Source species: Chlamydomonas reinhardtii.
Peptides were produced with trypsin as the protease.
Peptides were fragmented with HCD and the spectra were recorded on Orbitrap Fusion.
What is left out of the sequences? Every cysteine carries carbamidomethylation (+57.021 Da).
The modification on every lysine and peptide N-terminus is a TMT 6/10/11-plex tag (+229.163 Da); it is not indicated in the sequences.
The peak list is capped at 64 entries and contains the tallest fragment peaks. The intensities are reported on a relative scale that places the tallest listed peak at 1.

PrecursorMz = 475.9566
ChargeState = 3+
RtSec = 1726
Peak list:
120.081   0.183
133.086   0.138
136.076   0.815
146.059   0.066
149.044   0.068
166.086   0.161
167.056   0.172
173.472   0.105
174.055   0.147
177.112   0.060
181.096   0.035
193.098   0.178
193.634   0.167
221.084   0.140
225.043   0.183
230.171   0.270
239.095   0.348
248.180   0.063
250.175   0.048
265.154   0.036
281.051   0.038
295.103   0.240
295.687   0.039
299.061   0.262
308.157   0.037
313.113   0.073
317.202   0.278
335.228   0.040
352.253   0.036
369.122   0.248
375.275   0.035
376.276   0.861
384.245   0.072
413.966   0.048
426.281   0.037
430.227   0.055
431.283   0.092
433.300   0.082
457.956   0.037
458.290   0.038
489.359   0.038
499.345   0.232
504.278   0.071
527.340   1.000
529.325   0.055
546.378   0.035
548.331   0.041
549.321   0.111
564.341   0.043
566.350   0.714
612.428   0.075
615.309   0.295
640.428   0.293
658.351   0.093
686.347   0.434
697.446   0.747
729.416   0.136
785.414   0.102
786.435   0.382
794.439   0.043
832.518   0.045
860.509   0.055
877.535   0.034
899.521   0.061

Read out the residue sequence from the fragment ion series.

Neutral mass 1424.848 Da (precursor m/z 475.9566, 3+).

The y-ion series, read from the C-terminus, with a start of 19.018 (water plus a proton):
y1 376.276: +357.258 = K(+229.16)
y2 566.350: +190.074 = W(+3.99)
y3 729.416: +163.066 = Y
y4 786.435: +57.019 = G
y5 899.521: +113.086 = L/I
Last y ion to whole peptide (MH+): 526.33 = an open gap

b series, reading in from the N-terminus, initial value a proton (1.007):
b1 317.202: +316.195 = S with the terminal +229.16
b3 527.340: +210.138 = a gap, perhaps L/I + P
b4 640.428: +113.088 = L/I
b5 697.446: +57.018 = G
b6 860.509: +163.063 = Y
Last b ion to MH+ minus water: 547.34 = an open gap

So far the sequence reads S(210.138 Da)LGYW[+3.9949]K, with masses in place of the unread parts. Mass does not tell L from I, so L stands for either.

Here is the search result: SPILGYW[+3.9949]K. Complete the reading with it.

- PI: calculated 210.137, observed 210.138
Peptide mass: 1424.843 Da (calculated).

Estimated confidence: very likely
Marked peaks: 136.08 is imm(Y), 230.17 is intact tag, 317.20 is b1, 376.28 is y1, 499.35 is a3, 527.34 is b3, 549.32 is y2-NH3, 566.35 is y2, 612.43 is a4, 640.43 is b4, 697.45 is b5, 729.42 is y3, 786.44 is y4, 832.52 is a6, 860.51 is b6, 899.52 is y5